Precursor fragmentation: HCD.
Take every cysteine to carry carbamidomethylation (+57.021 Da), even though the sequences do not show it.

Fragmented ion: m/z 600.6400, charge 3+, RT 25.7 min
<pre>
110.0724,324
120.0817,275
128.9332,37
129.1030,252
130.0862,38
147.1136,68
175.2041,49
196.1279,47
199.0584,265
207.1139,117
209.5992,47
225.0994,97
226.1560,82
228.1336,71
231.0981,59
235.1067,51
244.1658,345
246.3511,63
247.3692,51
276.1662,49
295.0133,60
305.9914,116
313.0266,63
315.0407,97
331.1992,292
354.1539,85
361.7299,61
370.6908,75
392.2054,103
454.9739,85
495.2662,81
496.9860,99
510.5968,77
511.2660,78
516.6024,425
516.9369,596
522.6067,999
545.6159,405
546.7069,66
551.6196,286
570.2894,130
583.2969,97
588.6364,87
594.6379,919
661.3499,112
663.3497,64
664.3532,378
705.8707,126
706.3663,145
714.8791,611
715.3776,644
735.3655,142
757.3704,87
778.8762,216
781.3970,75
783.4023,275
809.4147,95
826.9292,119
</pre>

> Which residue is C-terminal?
The residue is lysine (K).

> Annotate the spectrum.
{"imm. H": 110.0724, "imm. F": 120.0817, "y1-H2O": 129.1030, "y1-NH3": 130.0862, "y1": 147.1136, "a2": 207.1139, "internal SH": 225.0994, "y2-H2O": 226.1560, "b2": 235.1067, "y2": 244.1658, "y3": 331.1992, "b3-H2O": 354.1539, "y14+++": 522.6067, "y15+++": 551.6196, "b10++": 570.2894, "p-H2O+++": 594.6379, "y6": 661.3499, "y12++": 664.3532, "y13-H2O++": 705.8707, "y13-NH3++": 706.3663, "y13++": 714.8791, "y13++ isotope": 715.3776, "b13++": 735.3655, "b14++": 778.8762, "y14++": 783.4023, "y15++": 826.9292}

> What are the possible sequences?
FSHTQLRGPDSKDSPK
ID confidence: 0.99
Lower-ranked matches: none found